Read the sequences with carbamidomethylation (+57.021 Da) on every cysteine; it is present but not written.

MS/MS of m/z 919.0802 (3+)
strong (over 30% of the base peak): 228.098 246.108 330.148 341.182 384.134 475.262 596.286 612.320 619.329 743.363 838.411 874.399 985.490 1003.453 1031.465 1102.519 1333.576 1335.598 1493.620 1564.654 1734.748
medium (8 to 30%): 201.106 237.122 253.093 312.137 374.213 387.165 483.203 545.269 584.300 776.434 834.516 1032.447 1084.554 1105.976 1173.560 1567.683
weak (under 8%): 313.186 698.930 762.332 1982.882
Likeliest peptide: TGSIWPMTFGLACCAVEMMHTGAAR, 99%
Mods: only the fixed ones | Molecular formula: C117H183N33O34S5 | Monoisotopic mass: 2754.2209 Da | Cleavages seen: 15 of 24 | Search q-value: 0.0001 | Source protein: NADH dehydrogenase [ubiquinone] iron-sulfur protein 7, mitochondrial (At5g11770, Q42577) | Location: 81-105 | Taxon: Arabidopsis thaliana | Residues whose order the peaks leave open: T1-S3, I4-W5, P6-M7, G10-L11, E17-M18, G22-R25
Explained peaks: 228.098 (b3-H2O) | 246.108 (b3) | 312.137 (int PMT-H2O) | 330.148 (int PMT) | 341.182 (b4-H2O) | 374.213 (y4) | 475.262 (y5) | 545.269 (b5) | 612.320 (y6) | 743.363 (y7) | 874.399 (b8) | 1003.453 (y9) | 1102.519 (y10) | 1105.976 (y20++) | 1173.560 (y11) | 1333.576 (y12) | 1493.620 (y13) | 1564.654 (y14) | 1734.748 (y16) | 1982.882 (y18)

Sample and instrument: Derived from Arabidopsis thaliana. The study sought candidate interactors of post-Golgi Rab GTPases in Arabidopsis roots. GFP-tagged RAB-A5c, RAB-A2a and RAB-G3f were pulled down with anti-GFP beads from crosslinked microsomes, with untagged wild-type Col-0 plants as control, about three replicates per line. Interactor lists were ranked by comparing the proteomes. Experimental condition: strain: Col-0; material: roots; treatment: naphthyl acetic acid; dose: 5 µM; time: 3 days after treatment (17 days growth); medium: 0.3x Murashige and Skoog, 1% sucrose, liquid; extract: anti-GFP co-immunoprecipitation of crosslinked microsomes. The enzyme used for digestion was trypsin. These spectra were measured on Q Exactive.